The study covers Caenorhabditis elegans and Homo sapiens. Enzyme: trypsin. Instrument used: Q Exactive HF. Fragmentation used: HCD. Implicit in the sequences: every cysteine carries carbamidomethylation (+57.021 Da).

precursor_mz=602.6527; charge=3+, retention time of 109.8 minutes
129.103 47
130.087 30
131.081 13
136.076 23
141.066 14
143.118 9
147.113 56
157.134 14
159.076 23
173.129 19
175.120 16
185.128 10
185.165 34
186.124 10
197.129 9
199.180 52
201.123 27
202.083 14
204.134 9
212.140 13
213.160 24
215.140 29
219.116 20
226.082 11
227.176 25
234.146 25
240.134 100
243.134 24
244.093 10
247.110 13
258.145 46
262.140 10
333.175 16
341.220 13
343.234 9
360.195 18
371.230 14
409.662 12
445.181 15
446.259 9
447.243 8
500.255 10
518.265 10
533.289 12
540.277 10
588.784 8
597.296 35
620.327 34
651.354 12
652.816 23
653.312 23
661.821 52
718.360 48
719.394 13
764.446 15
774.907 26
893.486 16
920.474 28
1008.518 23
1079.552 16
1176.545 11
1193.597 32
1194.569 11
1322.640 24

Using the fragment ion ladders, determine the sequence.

Converting the precursor at m/z 602.6527 (3+) to neutral mass gives 1804.936 Da.

y-ion series, C-terminus onward, starting at 19.018 (water plus a proton):
y1 147.113: +128.095 = K
y2 234.146: +87.033 = S
y ion 651.354: +417.208 = an unassigned stretch
y ion 764.446: +113.092 = L/I
y ion 893.486: +129.040 = E
y ion 1008.518: +115.032 = D
y ion 1079.552: +71.034 = A
y ion 1193.597: +114.045 = N
y ion 1322.640: +129.043 = E
From the last y ion up to MH+: 483.30 = an unassigned stretch

b series, reading in from the N-terminus, initial value a proton (1.007):
b2 159.076: +158.069 = maybe A + S, or G + T; order not shown
b3 258.145: +99.069 = V
b4 371.230: +113.085 = L/I

From b 371.230, y 1322.640 and the neutral mass: 113.08 = L/I

The steps fix {158.069}VLLENADEL{417.208}SK, where a mass stands for residues that they leave open. L is written for L/I.

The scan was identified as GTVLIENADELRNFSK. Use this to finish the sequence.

The gap of 158.069 is GT, calculated 158.069.
The gap of 417.208 is RNF, calculated 417.212.
Its calculated mass is 1804.932 Da, and the precursor gives 1804.936.

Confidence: 0.99
Labelled peaks:
- 129.10: y1-H2O
- 130.09: y1-NH3
- 131.08: a2
- 141.07: b2-H2O
- 147.11: y1
- 159.08: b2
- 173.13: internal TV-CO
- 185.17: internal VL-CO
- 199.18: internal LI-CO
- 201.12: internal TV
- 213.16: internal VL
- 215.14: internal IE-CO
- 226.08: internal EN-H2O
- 227.18: internal LI
- 234.15: y2
- 240.13: b3-H2O
- 243.13: internal IE
- 244.09: internal EN
- 258.15: b3
- 343.23: a4
- 371.23: b4
- 447.24: y7++
- 540.28: y9++
- 588.78: y10-NH3++
- 597.30: y10++
- 651.35: y5
- 652.82: y11-H2O++
- 653.31: y11-NH3++
- 661.82: y11++
- 718.36: y12++
- 764.45: y6
- 774.91: y13++
- 893.49: y7
- 1008.52: y8
- 1079.55: y9
- 1176.55: y10-NH3
- 1193.60: y10
- 1322.64: y11
Likely co-fragmented peptide: M[Oxidation]VLSAVGGGVSNVSSLADK (3+, m/z 602.98): b2 247.11, y2 262.14, y3 333.18, b3 360.20, y4 446.26, b5 518.27, y6 620.33, y7 719.39, y9 920.47